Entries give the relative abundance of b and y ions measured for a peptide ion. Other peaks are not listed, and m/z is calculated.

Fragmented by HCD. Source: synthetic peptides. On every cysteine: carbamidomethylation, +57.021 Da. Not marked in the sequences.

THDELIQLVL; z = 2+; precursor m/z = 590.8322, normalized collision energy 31
> 132.102/6 "y1"
> 231.170/17 "y2"
> 239.114/5 "b2"
> 354.141/3 "b3"
> 355.179/16 "b6++"
> 419.209/21 "b7++"
> 475.751/5 "b8++"
> 483.183/10 "b4"
> 596.267/54 "b5"
> 709.352/58 "b6"
> 837.410/100 "b7"
> 950.494/51 "b8"
> 1049.563/2 "b9"

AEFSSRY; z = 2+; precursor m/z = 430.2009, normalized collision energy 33
> 182.081/4 "y1"
> 201.087/29 "b2"
> 256.627/1 "y4++"
> 330.161/2 "y5++"
> 338.182/3 "y2"
> 425.214/16 "y3"
> 512.246/62 "y4"
> 659.315/100 "y5"
> 678.321/1 "b6"
> 788.357/7 "y6"

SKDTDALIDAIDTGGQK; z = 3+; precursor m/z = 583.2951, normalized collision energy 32
> 147.113/5 "y1"
> 216.134/5 "b2"
> 275.171/4 "y2"
> 309.640/2 "b6++"
> 331.161/6 "b3"
> 332.193/7 "y3"
> 359.690/3 "y7++"
> 366.182/3 "b7++"
> 389.214/17 "y4"
> 422.724/3 "b8++"
> 432.209/5 "b4"
> 480.238/8 "b9++"
> 490.262/42 "y5"
> 509.264/1 "y10++"
> 547.236/12 "b5"
> 605.289/100 "y6"
> 618.273/35 "b6"
> 718.373/49 "y7"
> 731.357/91 "b7"
> 789.410/32 "y8"
> 844.441/11 "b8"
> 904.437/80 "y9"
> 959.468/21 "b9"
> 1017.521/10 "y10"
> 1030.505/13 "b10"

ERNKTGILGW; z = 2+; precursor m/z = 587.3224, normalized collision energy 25
> 205.097/50 "y1"
> 262.119/100 "y2"
> 456.767/100 "b8++"
> 485.277/50 "b9++"
> 522.801/50 "y9++"
> 799.442/100 "b7"

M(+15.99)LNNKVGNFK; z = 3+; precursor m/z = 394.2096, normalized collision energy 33
> 147.113/32 "y1"
> 261.127/4 "b2"
> 282.661/3 "y5++"
> 294.181/36 "y2"
> 346.708/2 "y6++"
> 375.170/2 "b3"
> 403.730/5 "y7++"
> 408.224/10 "y3"
> 460.751/6 "y8++"
> 465.246/100 "y4"
> 517.293/2 "y9++"
> 564.314/43 "y5"
> 692.409/8 "y6"
> 806.452/3 "y7"
> 920.495/2 "y8"

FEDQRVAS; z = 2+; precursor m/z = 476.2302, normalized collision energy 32
> 106.050/6 "y1"
> 177.087/5 "y2"
> 277.118/26 "b2"
> 338.656/8 "b5++"
> 392.145/8 "b3"
> 432.257/9 "y4"
> 560.315/67 "y5"
> 675.342/100 "y6"
> 775.373/4 "b6"
> 804.385/53 "y7"
> 846.410/4 "b7"